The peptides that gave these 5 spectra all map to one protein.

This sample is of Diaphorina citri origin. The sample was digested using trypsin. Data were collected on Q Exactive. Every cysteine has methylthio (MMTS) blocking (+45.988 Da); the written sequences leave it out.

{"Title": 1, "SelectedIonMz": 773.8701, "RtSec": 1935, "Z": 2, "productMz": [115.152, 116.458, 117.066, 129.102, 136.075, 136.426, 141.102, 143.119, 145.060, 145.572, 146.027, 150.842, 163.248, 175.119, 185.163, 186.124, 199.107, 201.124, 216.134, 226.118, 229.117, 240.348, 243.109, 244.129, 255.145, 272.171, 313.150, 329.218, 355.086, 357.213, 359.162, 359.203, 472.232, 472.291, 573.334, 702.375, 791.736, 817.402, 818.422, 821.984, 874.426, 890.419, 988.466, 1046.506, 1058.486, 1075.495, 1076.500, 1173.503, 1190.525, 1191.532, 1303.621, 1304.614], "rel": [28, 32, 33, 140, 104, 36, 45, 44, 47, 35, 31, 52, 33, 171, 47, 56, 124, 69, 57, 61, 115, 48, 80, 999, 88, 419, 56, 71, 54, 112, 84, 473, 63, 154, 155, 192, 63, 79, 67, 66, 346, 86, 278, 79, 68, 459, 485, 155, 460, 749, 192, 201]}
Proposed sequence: SGVLDSNGDETLSPR 99%
What each peak is: 244.129 -> b3 | 1076.500 -> y10+i | 359.203 -> y3 | 1190.525 -> y11 | 1075.495 -> y10 | 272.171 -> y2 | 874.426 -> y8 | 988.466 -> y9 | 1304.614 -> y12+i | 1303.621 -> y12 | 702.375 -> y6 | 175.119 -> y1 | 573.334 -> y5 | 1173.503 -> y11-NH3 | 472.291 -> y4 | 229.117 -> int(LD) | 357.213 -> b4 | 255.145 -> y2-NH3 | 817.402 -> y7 | 329.218 -> a4 | 201.124 -> int(LS) | 226.118 -> b3-H2O | 216.134 -> a3 | 145.060 -> b2 | 117.066 -> a2

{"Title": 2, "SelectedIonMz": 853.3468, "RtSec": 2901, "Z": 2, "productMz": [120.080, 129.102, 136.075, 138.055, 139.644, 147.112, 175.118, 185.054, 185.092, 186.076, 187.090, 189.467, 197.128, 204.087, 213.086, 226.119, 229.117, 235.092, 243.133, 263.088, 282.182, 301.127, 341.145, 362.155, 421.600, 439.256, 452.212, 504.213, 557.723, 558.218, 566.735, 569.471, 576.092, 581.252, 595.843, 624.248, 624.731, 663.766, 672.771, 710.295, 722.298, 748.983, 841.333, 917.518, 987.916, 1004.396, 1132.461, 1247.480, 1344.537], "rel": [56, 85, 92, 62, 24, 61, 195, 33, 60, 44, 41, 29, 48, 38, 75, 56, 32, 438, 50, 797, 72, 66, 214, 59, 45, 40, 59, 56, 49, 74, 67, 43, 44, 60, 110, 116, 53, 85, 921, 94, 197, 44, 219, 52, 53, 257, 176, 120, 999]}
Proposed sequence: ICVPDQYMEECKR 99%
What each peak is: 1344.537 -> y10 | 672.771 -> y10²⁺ | 263.088 -> b2 | 235.092 -> a2 | 1004.396 -> y7 | 841.333 -> y6 | 341.145 -> int(PDQ) | 722.298 -> y11²⁺ | 175.118 -> y1 | 1132.461 -> y8 | 1247.480 -> y9 | 624.248 -> y9²⁺ | 710.295 -> y5 | 136.075 -> Imm-Y | 663.766 -> y10-H2O²⁺ | 213.086 -> int(PD) | 558.218 -> y8-NH3²⁺ | 566.735 -> y8²⁺ | 185.092 -> int(PD-CO) | 581.252 -> y4 | 452.212 -> y3 | 362.155 -> b3 | 557.723 -> y8-H2O²⁺ | 197.128 -> int(VP)

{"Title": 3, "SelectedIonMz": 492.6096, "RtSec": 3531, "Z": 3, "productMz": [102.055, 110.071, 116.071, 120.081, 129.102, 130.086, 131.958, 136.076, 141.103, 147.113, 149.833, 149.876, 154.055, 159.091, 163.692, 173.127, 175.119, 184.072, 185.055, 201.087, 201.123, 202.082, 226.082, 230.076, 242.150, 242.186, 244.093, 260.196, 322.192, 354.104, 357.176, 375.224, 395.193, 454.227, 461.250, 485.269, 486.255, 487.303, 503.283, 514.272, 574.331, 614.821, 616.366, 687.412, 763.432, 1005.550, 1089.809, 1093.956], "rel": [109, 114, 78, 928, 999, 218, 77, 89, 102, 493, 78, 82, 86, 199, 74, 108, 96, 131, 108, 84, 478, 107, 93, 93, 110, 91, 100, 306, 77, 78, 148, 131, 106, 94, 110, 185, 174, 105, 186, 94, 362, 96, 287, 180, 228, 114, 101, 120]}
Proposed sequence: NDLKLEFLQDLK 99%
What each peak is: 129.102 -> y1-H2O | 120.081 -> Imm-F | 147.113 -> y1 | 260.196 -> y2 | 616.366 -> y5 | 763.432 -> y6 | 130.086 -> y1-NH3 | 503.283 -> y4 | 485.269 -> y4-H2O | 486.255 -> y4-NH3 | 357.176 -> int(LQD) | 375.224 -> y3 | 1005.550 -> y8 | 242.150 -> int(LQ) | 102.055 -> Imm-E | 202.082 -> a2 | 244.093 -> int(QD) | 454.227 -> b4-NH3 | 230.076 -> b2 | 242.186 -> y2-H2O

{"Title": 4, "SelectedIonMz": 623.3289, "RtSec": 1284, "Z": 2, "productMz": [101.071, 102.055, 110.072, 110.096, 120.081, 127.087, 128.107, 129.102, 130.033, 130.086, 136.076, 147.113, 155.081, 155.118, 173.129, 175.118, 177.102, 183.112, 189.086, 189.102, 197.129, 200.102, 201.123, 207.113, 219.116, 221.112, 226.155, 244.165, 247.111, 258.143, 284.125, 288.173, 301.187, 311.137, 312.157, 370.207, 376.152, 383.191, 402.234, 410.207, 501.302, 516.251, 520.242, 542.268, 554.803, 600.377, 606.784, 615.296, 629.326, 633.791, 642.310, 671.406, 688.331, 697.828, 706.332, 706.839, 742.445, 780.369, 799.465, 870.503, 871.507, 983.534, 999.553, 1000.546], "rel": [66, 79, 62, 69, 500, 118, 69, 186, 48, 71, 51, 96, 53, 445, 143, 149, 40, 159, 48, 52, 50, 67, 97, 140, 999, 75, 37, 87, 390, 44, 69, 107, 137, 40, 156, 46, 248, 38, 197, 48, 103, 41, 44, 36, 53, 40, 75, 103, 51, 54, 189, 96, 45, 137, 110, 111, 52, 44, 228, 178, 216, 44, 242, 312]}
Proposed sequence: M(ox)VEAGAAVVTGPK 99%
What each peak is: 219.116 -> a2 | 247.111 -> b2 | 376.152 -> b3 | 999.553 -> y11 | 799.465 -> y9 | 402.234 -> y4 | 129.102 -> y1-H2O | 870.503 -> y10 | 183.112 -> b2-CH4SO | 312.157 -> b3-CH4SO | 301.187 -> y3 | 501.302 -> y5 | 671.406 -> y7 | 147.113 -> y1 | 244.165 -> y2 | 102.055 -> Imm-E | 130.086 -> y1-NH3 | 200.102 -> int(AGA) | 742.445 -> y8 | 258.143 -> int(VTG) | 600.377 -> y6 | 383.191 -> b4-CH4SO | 226.155 -> y2-H2O

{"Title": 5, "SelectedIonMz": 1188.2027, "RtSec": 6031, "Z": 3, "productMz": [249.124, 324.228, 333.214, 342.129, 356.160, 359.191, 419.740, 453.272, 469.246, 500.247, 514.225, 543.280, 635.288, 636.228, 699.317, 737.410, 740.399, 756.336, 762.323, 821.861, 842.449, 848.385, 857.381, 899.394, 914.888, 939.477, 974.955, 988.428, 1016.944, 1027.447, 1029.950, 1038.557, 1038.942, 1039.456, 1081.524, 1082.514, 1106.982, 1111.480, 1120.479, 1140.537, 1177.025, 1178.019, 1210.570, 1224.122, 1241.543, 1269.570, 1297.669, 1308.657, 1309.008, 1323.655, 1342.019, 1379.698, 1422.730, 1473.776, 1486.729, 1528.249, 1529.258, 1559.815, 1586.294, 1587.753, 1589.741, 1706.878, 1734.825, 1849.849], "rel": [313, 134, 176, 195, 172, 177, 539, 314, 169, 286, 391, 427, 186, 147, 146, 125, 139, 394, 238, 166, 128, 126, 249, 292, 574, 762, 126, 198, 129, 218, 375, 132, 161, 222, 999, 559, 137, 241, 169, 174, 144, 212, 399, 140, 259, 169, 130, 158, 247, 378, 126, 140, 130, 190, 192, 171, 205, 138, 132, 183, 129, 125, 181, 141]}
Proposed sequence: DRIDCIHQIEQNMADFTYLEPEDMYIVSK 99%
What each peak is: 1081.524 -> y9 | 914.888 -> b15²⁺ | 1210.570 -> y10 | 756.336 -> b12²⁺ | 514.225 -> b8²⁺ | 1323.655 -> y11 | 1029.950 -> b17-H2O²⁺ | 249.124 -> int(FT) | 899.394 -> b7 | 500.247 -> b4 | 1241.543 -> b20²⁺ | 857.381 -> b14²⁺ | 1111.480 -> b18-H2O²⁺ | 762.323 -> b6 | 1027.447 -> b8 | 988.428 -> b16²⁺ | 342.129 -> int(PED) | 1486.729 -> y12 | 635.288 -> b10²⁺ | 1587.753 -> y13 | 1734.825 -> y14 | 333.214 -> y3 | 1140.537 -> b9 | 1269.570 -> b10 | 1120.479 -> b18²⁺ | 821.861 -> b13²⁺ | 1038.942 -> b17²⁺ | 699.317 -> b11²⁺ | 1177.025 -> b19²⁺ | 1849.849 -> y15 | 740.399 -> y6 | 848.385 -> b14-H2O²⁺

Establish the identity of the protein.
Transferrin (LOC103507786, A0A3Q0IQ04).

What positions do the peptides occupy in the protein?
ICVPDQYMEECKR (34-46), MVEAGAAVVTGPK (47-59), DRIDCIHQIEQNMADFTYLEPEDMYIVSK (67-95), NDLKLEFLQDLK (127-138), SGVLDSNGDETLSPR (163-177).

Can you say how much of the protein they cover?
12% coverage, from 82 of 696 residues.